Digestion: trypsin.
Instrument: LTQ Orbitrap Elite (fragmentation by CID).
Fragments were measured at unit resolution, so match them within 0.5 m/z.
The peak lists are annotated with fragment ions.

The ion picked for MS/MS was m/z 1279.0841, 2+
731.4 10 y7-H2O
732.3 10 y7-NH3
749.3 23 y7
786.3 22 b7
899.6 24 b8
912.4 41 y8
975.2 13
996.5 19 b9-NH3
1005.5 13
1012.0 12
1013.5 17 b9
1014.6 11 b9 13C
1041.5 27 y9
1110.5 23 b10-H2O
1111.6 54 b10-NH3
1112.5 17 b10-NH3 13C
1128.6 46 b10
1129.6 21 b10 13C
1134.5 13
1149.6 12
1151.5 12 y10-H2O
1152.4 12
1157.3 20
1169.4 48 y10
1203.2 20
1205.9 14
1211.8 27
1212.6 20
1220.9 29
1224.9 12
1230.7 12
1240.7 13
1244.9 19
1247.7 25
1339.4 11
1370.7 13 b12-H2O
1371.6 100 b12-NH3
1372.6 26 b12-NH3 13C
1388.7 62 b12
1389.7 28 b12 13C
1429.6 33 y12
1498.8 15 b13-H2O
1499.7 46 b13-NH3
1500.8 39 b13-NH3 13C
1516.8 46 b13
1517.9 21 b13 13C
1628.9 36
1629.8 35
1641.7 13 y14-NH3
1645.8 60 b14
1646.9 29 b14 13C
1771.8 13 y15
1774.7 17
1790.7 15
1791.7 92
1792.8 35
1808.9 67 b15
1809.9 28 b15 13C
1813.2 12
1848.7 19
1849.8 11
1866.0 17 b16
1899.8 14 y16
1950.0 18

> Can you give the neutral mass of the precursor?
A neutral mass of 2556.154 Da follows from (m/z − 1.00728) × 2.

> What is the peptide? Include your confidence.
QRAAC(cam)AQLNDFLQEYGTQGC(cam)QV 0.99

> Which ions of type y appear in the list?
y7, y8, y9, y10, y12, y15 and y16.